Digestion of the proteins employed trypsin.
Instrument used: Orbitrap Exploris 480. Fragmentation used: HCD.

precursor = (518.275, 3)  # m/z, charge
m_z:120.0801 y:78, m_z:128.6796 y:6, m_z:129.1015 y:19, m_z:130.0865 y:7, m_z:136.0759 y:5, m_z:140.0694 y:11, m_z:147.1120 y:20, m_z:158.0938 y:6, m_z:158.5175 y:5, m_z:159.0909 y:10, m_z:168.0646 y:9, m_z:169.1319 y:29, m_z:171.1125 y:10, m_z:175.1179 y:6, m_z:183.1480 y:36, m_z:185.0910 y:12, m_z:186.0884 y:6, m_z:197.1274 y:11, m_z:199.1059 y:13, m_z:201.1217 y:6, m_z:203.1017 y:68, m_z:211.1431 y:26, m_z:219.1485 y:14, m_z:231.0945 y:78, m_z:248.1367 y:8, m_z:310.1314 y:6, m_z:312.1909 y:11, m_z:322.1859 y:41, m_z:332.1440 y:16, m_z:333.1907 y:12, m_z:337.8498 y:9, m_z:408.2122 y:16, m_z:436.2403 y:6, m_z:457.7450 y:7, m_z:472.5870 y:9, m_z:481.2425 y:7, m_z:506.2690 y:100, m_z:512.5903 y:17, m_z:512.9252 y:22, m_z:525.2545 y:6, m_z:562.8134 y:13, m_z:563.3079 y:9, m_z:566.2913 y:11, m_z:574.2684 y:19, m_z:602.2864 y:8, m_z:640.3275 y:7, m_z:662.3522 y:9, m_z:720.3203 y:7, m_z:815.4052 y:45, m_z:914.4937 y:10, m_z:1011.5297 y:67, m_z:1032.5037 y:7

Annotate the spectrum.
175.1179,y1+
322.1859,y2+
574.2684,y4+
815.4052,y7+
408.2122,y7++
914.4937,y8+
457.7450,y8++
1011.5297,y9+
506.2690,y9++
562.8134,y10++
231.0945,b2+
332.1440,b3+
158.0938,y1-NH3+
203.1017,a2+
512.5903,p-NH3+++
169.1319,internal PV-CO
171.1125,internal TP-CO
183.1480,internal PL-CO
197.1274,internal PV
199.1059,internal TP
211.1431,internal PL
312.1909,internal TPL
120.0801,imm. F
512.9252,p-NH3+++ isotope

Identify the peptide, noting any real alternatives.
TETPLPVGAIHDFR (0.99)

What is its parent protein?
Splicing factor 3B subunit 3 (teg-4, O44985), residues 946 to 959.